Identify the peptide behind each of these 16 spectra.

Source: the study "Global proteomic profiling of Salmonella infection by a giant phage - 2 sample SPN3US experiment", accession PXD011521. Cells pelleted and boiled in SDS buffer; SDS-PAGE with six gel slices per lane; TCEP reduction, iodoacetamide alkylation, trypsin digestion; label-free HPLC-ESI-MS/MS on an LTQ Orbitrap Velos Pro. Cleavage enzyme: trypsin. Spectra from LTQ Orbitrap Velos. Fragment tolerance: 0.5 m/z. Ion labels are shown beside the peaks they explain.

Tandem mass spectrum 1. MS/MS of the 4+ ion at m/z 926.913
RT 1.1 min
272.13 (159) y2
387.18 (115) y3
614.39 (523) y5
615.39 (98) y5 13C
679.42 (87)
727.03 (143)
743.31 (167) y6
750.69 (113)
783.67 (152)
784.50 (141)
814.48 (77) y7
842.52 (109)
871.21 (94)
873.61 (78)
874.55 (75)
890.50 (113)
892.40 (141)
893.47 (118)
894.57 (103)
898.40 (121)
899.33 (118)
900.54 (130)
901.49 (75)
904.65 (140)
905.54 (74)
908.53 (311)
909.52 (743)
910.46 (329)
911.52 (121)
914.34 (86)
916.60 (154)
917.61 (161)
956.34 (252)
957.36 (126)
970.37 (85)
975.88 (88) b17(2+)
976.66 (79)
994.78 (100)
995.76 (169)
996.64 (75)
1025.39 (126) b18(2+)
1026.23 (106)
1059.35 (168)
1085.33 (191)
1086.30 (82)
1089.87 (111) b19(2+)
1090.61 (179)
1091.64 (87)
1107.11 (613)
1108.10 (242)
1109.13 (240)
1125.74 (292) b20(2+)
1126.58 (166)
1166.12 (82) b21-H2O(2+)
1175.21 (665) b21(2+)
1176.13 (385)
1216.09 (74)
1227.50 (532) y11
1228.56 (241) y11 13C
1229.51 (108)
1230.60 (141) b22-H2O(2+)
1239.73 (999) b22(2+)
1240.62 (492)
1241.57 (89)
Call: TPEGQAPEEIIM(+15.99)DQHEEVEAVEPNDSAEQVDPR
Reliability: good, 90%
Modifications: oxidation on M12 | Backbone bonds with an ion: 11 of 32

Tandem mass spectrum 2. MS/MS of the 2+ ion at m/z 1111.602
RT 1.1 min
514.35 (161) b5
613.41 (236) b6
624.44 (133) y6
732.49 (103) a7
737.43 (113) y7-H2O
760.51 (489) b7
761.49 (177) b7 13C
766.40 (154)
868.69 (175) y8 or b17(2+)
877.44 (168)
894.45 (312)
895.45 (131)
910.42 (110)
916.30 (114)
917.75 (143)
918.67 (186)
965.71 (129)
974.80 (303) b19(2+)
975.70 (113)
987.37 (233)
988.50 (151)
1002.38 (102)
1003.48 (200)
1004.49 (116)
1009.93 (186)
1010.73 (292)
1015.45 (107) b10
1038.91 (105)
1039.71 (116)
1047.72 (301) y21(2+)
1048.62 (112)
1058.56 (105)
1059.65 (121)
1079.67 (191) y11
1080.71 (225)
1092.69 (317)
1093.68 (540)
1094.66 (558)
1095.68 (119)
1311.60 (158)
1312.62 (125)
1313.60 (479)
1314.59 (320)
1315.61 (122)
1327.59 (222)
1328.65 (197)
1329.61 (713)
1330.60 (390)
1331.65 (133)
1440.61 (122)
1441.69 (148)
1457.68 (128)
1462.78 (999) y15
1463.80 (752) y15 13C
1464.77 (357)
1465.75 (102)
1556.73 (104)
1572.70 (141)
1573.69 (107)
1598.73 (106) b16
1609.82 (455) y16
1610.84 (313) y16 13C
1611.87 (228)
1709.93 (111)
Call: KLNSAVFPSAQGGPLMHVIAGK
Reliability: firm, 99%
Modifications: none | Backbone bonds with an ion: 8 of 21

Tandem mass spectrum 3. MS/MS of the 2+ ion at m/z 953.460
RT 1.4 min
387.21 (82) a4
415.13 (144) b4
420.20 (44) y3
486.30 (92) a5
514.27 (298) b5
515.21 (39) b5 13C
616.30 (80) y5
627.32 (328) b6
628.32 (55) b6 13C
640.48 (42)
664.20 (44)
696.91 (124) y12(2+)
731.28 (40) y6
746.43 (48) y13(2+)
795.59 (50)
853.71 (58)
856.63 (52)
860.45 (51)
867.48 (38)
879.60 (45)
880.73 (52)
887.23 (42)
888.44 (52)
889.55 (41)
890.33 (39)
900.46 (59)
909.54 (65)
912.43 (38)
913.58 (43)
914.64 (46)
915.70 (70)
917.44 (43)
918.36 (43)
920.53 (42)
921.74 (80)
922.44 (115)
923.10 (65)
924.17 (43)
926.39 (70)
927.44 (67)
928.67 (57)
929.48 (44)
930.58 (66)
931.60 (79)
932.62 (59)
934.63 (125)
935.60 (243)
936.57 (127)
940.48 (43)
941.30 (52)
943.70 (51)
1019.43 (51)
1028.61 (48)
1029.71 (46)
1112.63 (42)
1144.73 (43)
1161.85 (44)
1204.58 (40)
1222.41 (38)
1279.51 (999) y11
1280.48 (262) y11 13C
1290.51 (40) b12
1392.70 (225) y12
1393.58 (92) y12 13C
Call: (-17.03)-QGFVVLPYC(+57.02)GADPVLC(+57.02)K
Reliability: firm, 99%
Modifications: cyclisation to pyroglutamate on the N-terminus, carbamidomethylation on C9 and carbamidomethylation on C16 | Backbone bonds with an ion: 6 of 16

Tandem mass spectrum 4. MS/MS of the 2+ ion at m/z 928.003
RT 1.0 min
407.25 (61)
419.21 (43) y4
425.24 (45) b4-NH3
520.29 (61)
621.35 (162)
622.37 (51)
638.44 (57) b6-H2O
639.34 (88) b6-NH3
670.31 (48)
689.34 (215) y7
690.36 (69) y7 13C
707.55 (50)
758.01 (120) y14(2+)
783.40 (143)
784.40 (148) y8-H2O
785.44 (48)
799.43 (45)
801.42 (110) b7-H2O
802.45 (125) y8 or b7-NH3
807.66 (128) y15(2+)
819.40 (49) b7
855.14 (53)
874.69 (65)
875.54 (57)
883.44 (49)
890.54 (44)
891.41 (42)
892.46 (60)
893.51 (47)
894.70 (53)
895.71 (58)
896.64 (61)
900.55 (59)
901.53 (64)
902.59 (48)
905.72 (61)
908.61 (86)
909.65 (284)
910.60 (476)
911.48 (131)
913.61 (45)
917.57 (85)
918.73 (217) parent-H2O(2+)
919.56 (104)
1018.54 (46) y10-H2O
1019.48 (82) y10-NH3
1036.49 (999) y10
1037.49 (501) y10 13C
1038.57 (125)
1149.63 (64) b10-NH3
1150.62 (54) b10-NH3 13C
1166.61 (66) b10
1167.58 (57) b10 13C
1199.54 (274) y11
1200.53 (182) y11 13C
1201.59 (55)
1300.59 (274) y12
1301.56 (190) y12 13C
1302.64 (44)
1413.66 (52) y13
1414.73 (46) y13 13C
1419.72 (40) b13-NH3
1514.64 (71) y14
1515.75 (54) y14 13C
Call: QIVTLTYPHIGNVGTNK
Reliability: firm, 99%
Modifications: none | Backbone bonds with an ion: 8 of 16

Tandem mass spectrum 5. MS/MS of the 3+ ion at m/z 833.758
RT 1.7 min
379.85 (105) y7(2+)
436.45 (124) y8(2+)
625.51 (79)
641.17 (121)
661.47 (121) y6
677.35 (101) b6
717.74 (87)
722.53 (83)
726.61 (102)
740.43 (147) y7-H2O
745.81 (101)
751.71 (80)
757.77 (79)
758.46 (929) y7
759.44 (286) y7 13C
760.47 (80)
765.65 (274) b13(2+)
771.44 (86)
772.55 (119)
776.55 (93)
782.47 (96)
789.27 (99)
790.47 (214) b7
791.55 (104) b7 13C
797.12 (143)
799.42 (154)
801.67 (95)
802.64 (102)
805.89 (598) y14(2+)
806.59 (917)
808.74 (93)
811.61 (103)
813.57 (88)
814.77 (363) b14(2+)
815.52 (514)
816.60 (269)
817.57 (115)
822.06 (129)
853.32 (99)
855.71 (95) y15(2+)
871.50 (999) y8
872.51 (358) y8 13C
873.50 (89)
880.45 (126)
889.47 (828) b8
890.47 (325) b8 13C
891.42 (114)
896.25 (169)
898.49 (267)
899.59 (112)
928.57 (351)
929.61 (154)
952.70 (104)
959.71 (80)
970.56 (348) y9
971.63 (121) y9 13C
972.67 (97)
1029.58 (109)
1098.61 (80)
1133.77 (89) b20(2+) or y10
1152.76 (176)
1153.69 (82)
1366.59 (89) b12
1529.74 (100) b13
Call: YGLDVELVTFNDYVLPNEALSK
Reliability: good, 90%
Modifications: none | Backbone bonds with an ion: 8 of 21

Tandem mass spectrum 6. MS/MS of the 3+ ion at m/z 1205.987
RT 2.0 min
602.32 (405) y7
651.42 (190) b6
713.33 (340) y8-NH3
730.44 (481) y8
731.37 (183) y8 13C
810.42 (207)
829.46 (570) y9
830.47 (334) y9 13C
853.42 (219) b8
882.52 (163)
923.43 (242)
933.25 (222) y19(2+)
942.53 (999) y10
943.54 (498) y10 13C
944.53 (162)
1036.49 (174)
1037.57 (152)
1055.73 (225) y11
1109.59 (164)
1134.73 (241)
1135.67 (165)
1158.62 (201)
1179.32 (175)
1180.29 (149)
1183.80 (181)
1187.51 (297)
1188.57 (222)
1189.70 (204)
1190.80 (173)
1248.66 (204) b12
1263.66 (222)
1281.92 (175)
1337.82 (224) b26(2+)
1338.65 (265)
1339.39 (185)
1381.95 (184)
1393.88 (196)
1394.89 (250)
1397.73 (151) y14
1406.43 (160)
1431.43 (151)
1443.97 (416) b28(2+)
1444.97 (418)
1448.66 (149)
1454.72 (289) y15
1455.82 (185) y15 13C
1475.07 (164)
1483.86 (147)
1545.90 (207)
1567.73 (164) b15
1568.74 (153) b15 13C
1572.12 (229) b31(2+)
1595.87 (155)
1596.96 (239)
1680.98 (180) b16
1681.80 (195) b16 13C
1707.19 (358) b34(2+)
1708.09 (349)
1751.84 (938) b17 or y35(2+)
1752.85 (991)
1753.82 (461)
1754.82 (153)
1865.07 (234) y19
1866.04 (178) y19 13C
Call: IDPILVSDPAQVATM(+15.99)LAPVLTGNDLILVQGAGNVGK
Reliability: good, 90%
Modifications: oxidation on M15 | Backbone bonds with an ion: 15 of 35

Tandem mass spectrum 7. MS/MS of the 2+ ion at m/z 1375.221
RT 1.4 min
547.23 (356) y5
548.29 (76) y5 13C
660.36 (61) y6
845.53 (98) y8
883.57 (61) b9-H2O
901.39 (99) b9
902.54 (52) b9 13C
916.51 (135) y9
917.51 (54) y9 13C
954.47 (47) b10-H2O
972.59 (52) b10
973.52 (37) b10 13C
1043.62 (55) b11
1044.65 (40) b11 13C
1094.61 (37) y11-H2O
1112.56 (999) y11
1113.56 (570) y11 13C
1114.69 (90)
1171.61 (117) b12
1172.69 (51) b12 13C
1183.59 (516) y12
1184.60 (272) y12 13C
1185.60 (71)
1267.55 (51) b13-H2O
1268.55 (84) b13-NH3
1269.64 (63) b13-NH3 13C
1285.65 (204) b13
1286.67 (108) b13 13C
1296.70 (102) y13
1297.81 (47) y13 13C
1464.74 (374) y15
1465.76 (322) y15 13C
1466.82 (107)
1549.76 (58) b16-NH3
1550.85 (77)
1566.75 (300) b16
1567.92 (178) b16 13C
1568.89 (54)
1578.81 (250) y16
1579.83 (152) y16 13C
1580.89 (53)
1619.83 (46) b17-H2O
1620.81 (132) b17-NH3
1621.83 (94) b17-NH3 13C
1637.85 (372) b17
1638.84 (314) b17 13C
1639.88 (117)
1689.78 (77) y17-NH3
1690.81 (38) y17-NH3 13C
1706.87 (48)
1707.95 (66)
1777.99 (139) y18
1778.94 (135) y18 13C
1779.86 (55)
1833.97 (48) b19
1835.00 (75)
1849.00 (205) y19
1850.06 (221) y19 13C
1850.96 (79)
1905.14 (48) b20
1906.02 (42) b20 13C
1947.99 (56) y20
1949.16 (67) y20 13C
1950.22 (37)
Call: FAGDLGQLVAAQNPALAPVAGQIPSDTK
Reliability: firm, 99%
Modifications: none | Backbone bonds with an ion: 13 of 27

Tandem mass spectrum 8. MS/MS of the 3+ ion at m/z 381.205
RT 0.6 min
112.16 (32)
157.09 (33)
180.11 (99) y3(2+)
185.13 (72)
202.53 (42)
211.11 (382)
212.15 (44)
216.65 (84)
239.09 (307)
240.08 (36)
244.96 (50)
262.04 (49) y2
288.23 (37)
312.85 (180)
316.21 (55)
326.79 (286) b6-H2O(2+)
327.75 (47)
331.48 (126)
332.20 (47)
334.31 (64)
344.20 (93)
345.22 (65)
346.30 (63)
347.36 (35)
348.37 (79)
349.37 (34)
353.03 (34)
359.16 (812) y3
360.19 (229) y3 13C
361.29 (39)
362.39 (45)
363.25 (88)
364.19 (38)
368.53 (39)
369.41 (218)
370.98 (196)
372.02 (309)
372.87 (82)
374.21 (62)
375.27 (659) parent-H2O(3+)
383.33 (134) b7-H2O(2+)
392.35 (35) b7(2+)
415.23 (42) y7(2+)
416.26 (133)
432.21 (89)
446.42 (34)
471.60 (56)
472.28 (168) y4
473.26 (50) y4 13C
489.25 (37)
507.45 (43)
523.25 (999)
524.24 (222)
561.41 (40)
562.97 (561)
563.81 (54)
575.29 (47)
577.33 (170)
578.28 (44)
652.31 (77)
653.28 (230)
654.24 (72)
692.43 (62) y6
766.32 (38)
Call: QALHGYLPSR
Reliability: firm, 99%
Modifications: none | Backbone bonds with an ion: 5 of 9

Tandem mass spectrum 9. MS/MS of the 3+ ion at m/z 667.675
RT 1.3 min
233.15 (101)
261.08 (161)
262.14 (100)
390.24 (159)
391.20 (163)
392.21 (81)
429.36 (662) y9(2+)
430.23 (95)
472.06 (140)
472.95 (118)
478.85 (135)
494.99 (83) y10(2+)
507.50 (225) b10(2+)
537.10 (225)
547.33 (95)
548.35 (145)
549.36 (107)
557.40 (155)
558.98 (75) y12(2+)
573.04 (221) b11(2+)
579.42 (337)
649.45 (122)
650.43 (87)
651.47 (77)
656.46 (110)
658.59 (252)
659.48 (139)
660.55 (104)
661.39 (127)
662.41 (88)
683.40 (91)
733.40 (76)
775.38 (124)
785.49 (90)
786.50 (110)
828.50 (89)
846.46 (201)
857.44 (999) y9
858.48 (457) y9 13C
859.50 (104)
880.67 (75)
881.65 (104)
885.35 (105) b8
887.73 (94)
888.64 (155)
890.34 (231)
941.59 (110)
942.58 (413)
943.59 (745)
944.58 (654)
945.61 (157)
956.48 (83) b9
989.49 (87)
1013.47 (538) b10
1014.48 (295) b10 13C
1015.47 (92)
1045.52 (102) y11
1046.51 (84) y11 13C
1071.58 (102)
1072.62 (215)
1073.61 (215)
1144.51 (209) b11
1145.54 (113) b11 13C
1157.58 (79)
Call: LITDEAELAGMPESALAAAK
Reliability: good, 90%
Modifications: none | Backbone bonds with an ion: 4 of 19

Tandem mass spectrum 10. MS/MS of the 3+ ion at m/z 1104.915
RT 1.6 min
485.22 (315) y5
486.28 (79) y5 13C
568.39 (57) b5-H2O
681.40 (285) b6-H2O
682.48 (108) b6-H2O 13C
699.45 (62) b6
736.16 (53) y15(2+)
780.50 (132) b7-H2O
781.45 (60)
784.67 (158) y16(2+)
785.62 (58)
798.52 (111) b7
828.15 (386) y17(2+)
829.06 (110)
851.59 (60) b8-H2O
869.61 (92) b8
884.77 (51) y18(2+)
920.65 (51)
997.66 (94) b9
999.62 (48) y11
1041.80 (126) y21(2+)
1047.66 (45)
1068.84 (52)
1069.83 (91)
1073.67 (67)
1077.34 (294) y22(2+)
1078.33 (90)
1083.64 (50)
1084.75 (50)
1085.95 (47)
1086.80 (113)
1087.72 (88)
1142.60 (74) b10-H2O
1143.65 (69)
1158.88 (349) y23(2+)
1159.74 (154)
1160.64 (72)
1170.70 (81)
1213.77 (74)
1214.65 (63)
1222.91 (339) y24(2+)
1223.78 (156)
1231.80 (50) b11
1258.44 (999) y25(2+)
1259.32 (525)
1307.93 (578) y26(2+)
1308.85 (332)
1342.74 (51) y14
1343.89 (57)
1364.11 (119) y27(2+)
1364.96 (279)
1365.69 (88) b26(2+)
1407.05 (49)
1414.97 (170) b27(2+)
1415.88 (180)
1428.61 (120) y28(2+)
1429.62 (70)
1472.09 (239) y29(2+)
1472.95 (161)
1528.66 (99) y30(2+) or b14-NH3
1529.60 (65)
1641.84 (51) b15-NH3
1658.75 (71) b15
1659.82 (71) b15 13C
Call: EQISQLVAQYANEALSPKPFVAGTSVVPPSGK
Reliability: firm, 99%
Modifications: none | Backbone bonds with an ion: 17 of 31

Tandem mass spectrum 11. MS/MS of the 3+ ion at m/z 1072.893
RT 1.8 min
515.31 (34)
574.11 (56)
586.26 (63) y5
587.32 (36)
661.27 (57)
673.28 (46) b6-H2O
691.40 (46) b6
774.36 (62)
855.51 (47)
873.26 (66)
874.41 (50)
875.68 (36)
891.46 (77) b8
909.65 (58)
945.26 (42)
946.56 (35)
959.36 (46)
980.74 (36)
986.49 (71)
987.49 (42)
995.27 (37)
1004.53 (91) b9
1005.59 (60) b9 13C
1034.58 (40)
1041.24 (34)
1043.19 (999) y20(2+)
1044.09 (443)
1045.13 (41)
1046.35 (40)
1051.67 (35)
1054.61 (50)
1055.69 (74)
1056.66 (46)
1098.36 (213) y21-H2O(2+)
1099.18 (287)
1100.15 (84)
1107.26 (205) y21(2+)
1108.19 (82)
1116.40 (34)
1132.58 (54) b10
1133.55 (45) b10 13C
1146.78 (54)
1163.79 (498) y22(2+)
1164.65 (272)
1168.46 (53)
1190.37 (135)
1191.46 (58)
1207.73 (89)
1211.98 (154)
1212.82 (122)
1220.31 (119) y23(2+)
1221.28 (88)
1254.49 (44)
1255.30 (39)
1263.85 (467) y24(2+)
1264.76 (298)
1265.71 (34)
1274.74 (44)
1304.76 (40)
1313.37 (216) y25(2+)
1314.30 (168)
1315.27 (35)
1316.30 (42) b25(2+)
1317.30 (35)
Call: EFSDIVSLLQPVAGAHSAIAHFLQVPNAER
Reliability: good, 90%
Modifications: none | Backbone bonds with an ion: 7 of 29

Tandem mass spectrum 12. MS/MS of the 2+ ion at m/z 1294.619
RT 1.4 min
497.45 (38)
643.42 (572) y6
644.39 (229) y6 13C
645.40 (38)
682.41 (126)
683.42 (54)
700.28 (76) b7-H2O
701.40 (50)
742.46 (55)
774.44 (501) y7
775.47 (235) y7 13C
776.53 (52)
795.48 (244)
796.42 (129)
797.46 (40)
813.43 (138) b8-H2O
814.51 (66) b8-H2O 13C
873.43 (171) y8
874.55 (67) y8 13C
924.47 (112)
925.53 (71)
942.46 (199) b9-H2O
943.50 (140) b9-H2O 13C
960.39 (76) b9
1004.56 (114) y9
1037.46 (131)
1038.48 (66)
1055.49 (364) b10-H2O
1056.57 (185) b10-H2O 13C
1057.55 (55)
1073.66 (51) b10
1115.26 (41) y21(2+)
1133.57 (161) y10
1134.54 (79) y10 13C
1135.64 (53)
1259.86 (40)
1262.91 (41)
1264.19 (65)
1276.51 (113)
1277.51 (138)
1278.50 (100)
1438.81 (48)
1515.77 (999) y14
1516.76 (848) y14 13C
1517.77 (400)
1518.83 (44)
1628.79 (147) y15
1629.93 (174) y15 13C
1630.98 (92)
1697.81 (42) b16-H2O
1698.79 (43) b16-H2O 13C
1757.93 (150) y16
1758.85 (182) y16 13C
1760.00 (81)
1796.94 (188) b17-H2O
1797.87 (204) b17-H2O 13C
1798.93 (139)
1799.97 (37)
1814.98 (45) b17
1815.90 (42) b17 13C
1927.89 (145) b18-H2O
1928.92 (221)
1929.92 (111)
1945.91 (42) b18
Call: (+42.01)-TTDVTGTIELPEGVEMVMPGDNIK
Reliability: good, 90%
Modifications: acetylation on the N-terminus | Backbone bonds with an ion: 9 of 23

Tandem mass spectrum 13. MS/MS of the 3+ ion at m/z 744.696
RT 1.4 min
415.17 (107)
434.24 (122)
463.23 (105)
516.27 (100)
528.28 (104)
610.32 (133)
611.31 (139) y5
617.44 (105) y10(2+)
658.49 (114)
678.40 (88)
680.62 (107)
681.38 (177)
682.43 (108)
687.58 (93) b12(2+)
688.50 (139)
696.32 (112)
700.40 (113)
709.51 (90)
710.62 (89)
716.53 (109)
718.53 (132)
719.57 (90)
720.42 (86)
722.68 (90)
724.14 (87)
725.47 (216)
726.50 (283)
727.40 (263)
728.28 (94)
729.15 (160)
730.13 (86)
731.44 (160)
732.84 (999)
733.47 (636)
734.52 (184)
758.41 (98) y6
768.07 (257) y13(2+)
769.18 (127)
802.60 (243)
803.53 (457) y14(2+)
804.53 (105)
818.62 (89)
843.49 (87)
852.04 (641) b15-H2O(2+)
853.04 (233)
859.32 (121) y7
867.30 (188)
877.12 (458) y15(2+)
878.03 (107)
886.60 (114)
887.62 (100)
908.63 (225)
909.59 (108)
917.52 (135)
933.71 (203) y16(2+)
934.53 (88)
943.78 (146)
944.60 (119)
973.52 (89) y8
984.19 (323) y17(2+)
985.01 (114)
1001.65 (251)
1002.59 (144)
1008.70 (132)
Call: QHTLFAGEDFLNTFVAEHR
Reliability: firm, 99%
Modifications: none | Backbone bonds with an ion: 10 of 18

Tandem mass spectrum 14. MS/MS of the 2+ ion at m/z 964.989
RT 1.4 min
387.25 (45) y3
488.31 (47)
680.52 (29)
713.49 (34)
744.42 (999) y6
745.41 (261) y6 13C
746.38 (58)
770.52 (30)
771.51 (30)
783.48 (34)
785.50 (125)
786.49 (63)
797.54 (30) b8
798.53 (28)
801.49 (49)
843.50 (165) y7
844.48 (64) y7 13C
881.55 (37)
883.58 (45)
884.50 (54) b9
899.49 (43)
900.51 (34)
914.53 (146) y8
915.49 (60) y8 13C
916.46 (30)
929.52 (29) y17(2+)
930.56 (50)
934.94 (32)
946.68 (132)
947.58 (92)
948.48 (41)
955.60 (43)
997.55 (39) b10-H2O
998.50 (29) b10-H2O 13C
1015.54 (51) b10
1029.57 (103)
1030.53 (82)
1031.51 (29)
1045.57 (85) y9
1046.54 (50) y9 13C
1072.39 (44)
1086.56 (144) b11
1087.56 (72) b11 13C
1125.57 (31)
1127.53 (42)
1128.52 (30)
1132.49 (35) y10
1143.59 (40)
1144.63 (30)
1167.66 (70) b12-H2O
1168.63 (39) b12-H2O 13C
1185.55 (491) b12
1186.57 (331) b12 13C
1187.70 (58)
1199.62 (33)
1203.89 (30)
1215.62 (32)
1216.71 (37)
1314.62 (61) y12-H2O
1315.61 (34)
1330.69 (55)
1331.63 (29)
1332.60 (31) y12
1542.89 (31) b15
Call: ALIEGIEASMAVPLM(+15.99)PDR
Reliability: firm, 99%
Modifications: oxidation on M15 | Backbone bonds with an ion: 8 of 17

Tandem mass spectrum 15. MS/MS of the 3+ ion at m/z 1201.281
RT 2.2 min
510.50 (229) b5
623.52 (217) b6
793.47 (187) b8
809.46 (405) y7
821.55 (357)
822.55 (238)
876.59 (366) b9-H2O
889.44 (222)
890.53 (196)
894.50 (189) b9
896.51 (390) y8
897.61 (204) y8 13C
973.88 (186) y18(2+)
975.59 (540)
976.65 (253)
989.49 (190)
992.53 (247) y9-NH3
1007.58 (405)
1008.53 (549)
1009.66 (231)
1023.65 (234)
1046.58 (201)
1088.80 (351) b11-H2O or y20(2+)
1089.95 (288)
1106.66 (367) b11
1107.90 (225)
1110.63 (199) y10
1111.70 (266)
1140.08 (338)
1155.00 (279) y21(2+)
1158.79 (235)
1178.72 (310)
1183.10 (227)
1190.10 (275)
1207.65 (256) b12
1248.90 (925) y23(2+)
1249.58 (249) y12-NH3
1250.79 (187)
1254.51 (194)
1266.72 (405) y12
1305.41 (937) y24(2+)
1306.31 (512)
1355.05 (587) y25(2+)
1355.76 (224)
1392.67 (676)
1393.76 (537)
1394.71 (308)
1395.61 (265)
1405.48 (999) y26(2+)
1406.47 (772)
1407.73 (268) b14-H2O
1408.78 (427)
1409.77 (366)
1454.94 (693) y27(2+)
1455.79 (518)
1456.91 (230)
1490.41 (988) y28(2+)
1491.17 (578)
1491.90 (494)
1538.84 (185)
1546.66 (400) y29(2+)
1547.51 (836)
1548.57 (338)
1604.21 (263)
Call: DAPLLIAVTVLTSMETSDLHDLGVTLSPAEHAER
Reliability: firm, 99%
Modifications: none | Backbone bonds with an ion: 14 of 33

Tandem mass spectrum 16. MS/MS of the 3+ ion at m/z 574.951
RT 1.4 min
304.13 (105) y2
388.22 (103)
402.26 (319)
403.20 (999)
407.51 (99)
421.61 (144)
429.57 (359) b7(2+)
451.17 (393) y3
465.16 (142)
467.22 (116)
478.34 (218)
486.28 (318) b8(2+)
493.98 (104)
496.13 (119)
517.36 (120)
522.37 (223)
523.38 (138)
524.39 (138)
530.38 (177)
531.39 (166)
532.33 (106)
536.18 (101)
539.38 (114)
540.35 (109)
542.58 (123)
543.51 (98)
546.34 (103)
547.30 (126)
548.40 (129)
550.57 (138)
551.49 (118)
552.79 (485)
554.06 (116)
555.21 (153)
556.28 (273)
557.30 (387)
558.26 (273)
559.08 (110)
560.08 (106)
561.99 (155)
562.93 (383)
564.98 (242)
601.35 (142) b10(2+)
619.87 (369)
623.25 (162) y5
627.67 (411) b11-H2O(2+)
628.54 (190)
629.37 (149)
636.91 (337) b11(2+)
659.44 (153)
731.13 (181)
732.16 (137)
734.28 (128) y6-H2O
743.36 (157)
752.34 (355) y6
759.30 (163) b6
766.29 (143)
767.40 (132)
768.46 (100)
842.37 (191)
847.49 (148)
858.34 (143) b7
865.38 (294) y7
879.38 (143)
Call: M(+15.99)QQLQNVIETAFER
Reliability: firm, 99%
Modifications: oxidation on M1 | Backbone bonds with an ion: 7 of 13